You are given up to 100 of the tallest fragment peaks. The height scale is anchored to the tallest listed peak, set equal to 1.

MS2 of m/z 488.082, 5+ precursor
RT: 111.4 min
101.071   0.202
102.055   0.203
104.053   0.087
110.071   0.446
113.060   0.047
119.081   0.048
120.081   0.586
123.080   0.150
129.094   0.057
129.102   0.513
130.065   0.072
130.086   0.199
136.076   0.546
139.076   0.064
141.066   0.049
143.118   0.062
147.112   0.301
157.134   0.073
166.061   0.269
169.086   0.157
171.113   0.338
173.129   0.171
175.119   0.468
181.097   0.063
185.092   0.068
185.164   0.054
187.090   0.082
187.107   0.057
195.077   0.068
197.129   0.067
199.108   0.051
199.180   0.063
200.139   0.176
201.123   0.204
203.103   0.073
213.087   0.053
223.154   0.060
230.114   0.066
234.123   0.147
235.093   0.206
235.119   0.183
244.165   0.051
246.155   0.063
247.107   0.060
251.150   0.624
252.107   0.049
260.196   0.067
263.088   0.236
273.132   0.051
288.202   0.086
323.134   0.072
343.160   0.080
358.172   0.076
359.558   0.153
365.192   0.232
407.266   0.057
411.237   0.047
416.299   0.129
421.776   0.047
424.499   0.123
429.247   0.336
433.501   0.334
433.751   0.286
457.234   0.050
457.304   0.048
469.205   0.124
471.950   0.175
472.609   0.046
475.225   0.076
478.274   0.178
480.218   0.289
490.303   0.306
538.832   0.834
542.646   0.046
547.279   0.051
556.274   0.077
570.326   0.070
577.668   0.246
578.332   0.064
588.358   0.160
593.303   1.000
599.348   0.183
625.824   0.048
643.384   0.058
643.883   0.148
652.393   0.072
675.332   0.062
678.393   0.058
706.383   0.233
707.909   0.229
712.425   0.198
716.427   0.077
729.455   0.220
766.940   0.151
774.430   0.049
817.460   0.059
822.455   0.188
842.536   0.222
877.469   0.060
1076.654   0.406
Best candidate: IHNIDIPTTQQVPHIEALLKR
Probability correct: 99%
Alternatives: none
Theoretical neutral mass: 2435.3649 Da; Source protein: Structural maintenance of chromosomes flexible hinge domain-containing protein 1 (SMCHD1, A6NHR9); Species: Homo sapiens
Annotated peaks:
593.303  b5
538.832  y9^2+
251.150  b2
175.119  y1
110.071  immonium H
1076.654  y9
171.113  int. PT-CO
490.303  y8^2+
480.218  int. HNID
577.668  y15^3+
706.383  b6
365.192  b3
707.909  y12-NH3^2+
842.536  y7
729.455  y6
102.055  immonium E
101.071  immonium Q
712.425  y6-NH3
235.119  int. PH
478.274  b4
200.139  y3-NH3^2+
588.358  y10^2+
359.558  y9^3+
766.940  y13^2+
643.883  y11-NH3^2+
416.299  y3
343.160  int. NID
556.274  int. PTTQQ
716.427  y12^2+
358.172  int. TQQ
203.103  int. TT
652.393  y11^2+
185.092  int. TT-H2O
197.129  int. VP
230.114  int. TQ
181.097  int. PT-H2O
223.154  a2
817.460  y14^2+
643.384  y11-H2O^2+
678.393  a6
199.108  int. PT
252.107  int. HN
421.776  y7^2+

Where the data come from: Organism: Homo sapiens. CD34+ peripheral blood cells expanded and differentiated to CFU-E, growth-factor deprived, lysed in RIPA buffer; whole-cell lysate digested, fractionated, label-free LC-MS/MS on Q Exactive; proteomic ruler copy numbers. Sample conditions: strain: primary erythroid progenitor (CFU-E) cells; material: whole cell lysate; clinical group: healthy donor; treatment: unstimulated, growth factor deprived; method: label-free LC-MS/MS, Q Exactive. Enzymatic digestion was performed using trypsin. How were the ions fragmented? By HCD.